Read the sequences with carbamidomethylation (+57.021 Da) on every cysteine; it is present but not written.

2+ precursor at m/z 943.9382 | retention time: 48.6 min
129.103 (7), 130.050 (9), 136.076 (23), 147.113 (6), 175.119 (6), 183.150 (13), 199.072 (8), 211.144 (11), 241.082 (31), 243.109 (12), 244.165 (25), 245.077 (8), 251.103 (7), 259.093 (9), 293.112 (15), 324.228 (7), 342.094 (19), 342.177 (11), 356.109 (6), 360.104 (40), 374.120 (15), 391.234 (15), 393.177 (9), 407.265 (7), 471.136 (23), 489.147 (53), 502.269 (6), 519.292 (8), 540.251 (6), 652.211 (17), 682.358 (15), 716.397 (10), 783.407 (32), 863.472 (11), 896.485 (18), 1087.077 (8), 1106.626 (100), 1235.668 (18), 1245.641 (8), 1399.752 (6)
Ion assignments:
  129.103 y1-H2O
  130.050 b1
  136.076 imm(Y)
  147.113 y1
  183.150 int. PI-CO
  211.144 int. PI
  241.082 b2-H2O
  244.165 y2
  245.077 int. ED
  259.093 b2
  293.112 int. YE
  324.228 int. PII
  342.094 int. EDD-H2O
  356.109 b3-H2O
  360.104 int. EDD
  374.120 b3
  391.234 y3
  393.177 int. TYQ
  471.136 b4-H2O
  489.147 b4
  502.269 y4-NH3
  519.292 y4
  652.211 b5
  682.358 y5
  716.397 int. PIITYQ
  783.407 y6
  896.485 y7
  1106.626 y9
  1235.668 y10
Sequence: (ac)-SEDDYEPIITYQFPK, probability 99%
PTMs: acetylation on the N-terminus; Chemical formula: C87H123N17O30; Bond coverage: 13 of 14; Protein match: DENN domain-containing protein 2D (DENND2D, Q9H6A0); Residues: 67-81; Taxon: Homo sapiens; Measured neutral mass: 1885.862 Da; Residues whose order the peaks leave open: P7-I8

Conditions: The sample was prepared from Homo sapiens. Enzymatic digestion was performed using trypsin. How were the ions fragmented? By HCD.